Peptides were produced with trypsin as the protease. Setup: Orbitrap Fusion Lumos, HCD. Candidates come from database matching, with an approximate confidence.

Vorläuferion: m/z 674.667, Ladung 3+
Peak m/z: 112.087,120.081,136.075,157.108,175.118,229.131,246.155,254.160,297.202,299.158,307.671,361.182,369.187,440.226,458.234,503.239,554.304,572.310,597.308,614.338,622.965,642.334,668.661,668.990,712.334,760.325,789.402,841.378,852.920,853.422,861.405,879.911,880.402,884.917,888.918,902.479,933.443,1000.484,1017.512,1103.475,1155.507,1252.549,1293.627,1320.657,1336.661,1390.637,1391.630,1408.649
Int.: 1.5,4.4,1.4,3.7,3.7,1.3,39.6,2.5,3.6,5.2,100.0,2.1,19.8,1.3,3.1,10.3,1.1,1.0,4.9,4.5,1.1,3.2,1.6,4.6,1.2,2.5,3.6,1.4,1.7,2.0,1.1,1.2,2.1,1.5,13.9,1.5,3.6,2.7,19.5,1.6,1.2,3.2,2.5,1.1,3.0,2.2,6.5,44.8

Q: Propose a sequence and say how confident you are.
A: RPPGYAFLDFEDPRDAR
How sure: 0.99
Other contenders: none close

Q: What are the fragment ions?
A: {"175.12": "y1 +R", "246.16": "y2 +A", "361.18": "y3 +D", "614.34": "y5 +PR", "307.67": "y5^2", "503.24": "y8^2 +FED", "884.92": "y15^2", "933.44": "y16^2 +P", "254.16": "b2 +RP", "642.33": "b6", "789.40": "b7 +F", "902.48": "b8 +L", "1017.51": "b9 +D", "1293.63": "b11 +FE", "1408.65": "b12 +D", "888.92": "b15^2 +PRD", "157.11": "y1-H2O", "229.13": "y2-NH3", "597.31": "y5-NH3", "299.16": "y5-NH3^2", "712.33": "y6-NH3", "841.38": "y7-NH3", "1103.48": "y9-NH3", "1000.48": "b9-NH3", "1390.64": "b12-H2O", "1391.63": "b12-NH3", "879.91": "b15-H2O^2", "880.40": "b15-NH3^2", "668.66": "precursor-H2O^3", "668.99": "precursor-NH3^3", "369.19": "internal DPR", "440.23": "internal PRDA", "112.09": "immonium R-NH3", "120.08": "immonium F", "136.08": "immonium Y"}

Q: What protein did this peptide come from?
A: Serine/arginine-rich splicing factor RSZ22 (RSZ22, O81126), residues 36 to 52; the same sequence is also encoded elsewhere (other genes: 1).

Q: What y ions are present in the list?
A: y1, y2, y3, y5, y8, y15 and y16.